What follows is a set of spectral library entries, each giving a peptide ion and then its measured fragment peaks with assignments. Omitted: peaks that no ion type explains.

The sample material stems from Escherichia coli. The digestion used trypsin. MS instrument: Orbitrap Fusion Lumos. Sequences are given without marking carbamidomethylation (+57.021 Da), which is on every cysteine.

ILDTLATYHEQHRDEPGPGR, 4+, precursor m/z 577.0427
199.180 804 a2
227.175 171 b2
312.155 307 int(LDT-H2O)
330.166 215 int(LDT)
342.202 57 b3
401.203 97 int(DTLA)
422.229 129 int(QHR)
442.222 64 y8 2+
472.224 81 y12 3+
483.268 315 y5
526.578 85 y13 3+
574.782 88 y10 2+
583.940 235 y15 3+
584.274 366 y15 3+ iso1
612.310 205 y6
621.634 201 y16 3+
621.969 287 y16 3+ iso1
630.297 62 y11-H2O 2+
639.303 233 y11 2+
655.317 275 y17 3+
693.659 684 y18 3+
707.832 439 y12 2+
727.336 75 y7
731.354 226 y19 3+
731.688 331 y19 3+ iso1
789.364 543 y13 2+
839.886 822 y14 2+
866.898 158 y15-NH3 2+
875.405 999 y15 2+
931.947 343 y16 2+
982.473 124 y17 2+
1039.983 94 y18 2+
How sure: 90%

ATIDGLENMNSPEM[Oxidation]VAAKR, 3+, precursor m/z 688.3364
173.092 630 b2
175.119 884 y1
268.166 423 b3-H2O
286.140 644 int(IDG)
303.214 311 y2
374.252 333 y3
445.288 537 y4
459.248 246 y8 2+
553.297 276 b6-H2O
746.849 570 y13 2+
831.901 569 y15 2+
832.403 692 y15 2+ iso1
853.489 999 y8-CH4SO
857.415 574 y16-CH4SO 2+
880.904 392 y16-NH3 2+
889.414 923 y16 2+
917.487 863 y8
940.522 422 y9-CH4SO
945.954 392 y17 2+
1054.565 476 y10-CH4SO
1118.561 712 y10
How sure: 99%

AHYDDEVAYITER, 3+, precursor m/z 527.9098
136.076 999 imm Y
175.119 265 y1
209.103 142 b2
304.162 70 y2
334.177 71 int(VAY)
372.166 71 b3
405.209 551 y3
487.193 77 b4
518.293 655 y4
602.220 166 b5
681.356 649 y5
703.268 98 a6
731.263 779 b6
752.393 512 y6
802.336 71 a7
830.332 290 b7
901.368 220 b8
How sure: 99%

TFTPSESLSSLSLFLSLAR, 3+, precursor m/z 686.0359
173.128 131 int(SL-CO)
175.119 152 y1
201.123 118 int(SL)
221.128 627 a2
246.156 174 y2
249.123 362 b2
350.171 153 b3
359.240 200 y3
446.273 651 y4
559.356 492 y5
706.424 999 y6
819.510 337 y7
906.541 804 y8
How sure: 99%